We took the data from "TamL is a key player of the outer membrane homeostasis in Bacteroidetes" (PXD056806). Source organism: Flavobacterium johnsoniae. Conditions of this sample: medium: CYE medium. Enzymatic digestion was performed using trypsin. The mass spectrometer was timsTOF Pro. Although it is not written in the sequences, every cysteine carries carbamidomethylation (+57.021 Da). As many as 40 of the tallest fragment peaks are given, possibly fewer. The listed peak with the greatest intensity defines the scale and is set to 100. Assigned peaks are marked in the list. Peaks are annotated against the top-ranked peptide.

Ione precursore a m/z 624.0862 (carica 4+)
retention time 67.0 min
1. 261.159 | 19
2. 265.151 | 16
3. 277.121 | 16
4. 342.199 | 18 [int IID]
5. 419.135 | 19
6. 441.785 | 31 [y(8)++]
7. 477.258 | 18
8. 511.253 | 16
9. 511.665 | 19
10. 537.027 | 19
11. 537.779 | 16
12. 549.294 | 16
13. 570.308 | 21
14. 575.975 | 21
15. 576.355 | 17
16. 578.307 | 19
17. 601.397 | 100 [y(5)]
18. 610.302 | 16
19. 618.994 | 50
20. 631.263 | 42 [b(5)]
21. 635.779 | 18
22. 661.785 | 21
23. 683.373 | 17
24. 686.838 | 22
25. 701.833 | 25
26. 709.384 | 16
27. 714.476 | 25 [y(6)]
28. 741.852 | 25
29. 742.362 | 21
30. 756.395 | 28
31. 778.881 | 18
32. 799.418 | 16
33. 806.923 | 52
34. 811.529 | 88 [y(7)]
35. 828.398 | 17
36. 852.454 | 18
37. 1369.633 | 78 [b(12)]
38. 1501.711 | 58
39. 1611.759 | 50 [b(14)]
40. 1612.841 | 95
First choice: TREEDPNKVNGEIEAPILIIDK
Estimated confidence: 90%
Mass error: +1.4 ppm
Share of listed intensity explained: 35%
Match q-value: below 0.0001
Neutral mass: 2492.316 Da
Order taken from the database: T1-D5, P6-E12, I13-E14, L18-K22